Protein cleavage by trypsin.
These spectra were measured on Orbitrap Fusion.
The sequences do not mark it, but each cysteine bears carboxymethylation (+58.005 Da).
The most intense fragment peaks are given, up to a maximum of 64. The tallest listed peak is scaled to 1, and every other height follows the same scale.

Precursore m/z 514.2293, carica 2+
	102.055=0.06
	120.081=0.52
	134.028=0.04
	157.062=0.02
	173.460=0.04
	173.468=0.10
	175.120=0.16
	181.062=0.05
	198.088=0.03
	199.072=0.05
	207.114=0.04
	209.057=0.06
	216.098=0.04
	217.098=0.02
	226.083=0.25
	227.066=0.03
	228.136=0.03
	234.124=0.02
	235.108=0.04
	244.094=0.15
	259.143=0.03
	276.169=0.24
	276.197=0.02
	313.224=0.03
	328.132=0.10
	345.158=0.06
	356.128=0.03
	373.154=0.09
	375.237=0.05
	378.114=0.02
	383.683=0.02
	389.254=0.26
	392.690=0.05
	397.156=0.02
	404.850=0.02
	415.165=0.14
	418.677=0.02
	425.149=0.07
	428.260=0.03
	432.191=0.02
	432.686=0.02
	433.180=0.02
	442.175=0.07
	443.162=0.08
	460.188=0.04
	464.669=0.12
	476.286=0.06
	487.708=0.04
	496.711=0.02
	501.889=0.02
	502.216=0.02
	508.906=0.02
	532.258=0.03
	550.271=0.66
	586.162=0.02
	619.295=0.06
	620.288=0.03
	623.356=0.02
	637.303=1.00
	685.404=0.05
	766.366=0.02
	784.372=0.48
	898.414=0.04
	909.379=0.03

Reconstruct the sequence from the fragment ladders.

The uncharged mass of the precursor at m/z 514.2293 (2+) is 1026.444 Da.

Series: y; read from: C-terminus; start: water plus a proton (19.018):
y1 175.120: +156.102 = R
y2 276.169: +101.049 = T
y3 389.254: +113.085 = L/I
y4 550.271: +161.017 = C(+58.01)
y5 637.303: +87.032 = S
y6 784.372: +147.069 = F
y7 898.414: +114.042 = N
Spacing between the final y ion and MH+: 129.04 = E

So the match is ENFSCLTR, and its mass works out to 1026.444 Da. The mass differences alone cannot distinguish L from I.

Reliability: confident
Interpreted peaks:
637.30,y_5
550.27,y_4
120.08,immonium F
784.37,y_6
389.25,y_3
226.08,b_2-H2O
276.17,y_2
175.12,y_1
244.09,b_2
373.15,b_3-H2O
619.30,y_5-H2O
102.06,a_1
392.69,y_6 2+
898.41,y_7
207.11,FS-CO internal
460.19,b_4-H2O
235.11,FS internal
216.10,a_2
227.07,b_2-NH3
532.26,y_4-H2O
259.14,y_2-NH3
383.68,y_6-H2O 2+
217.10,FS-H2O internal
766.37,y_6-H2O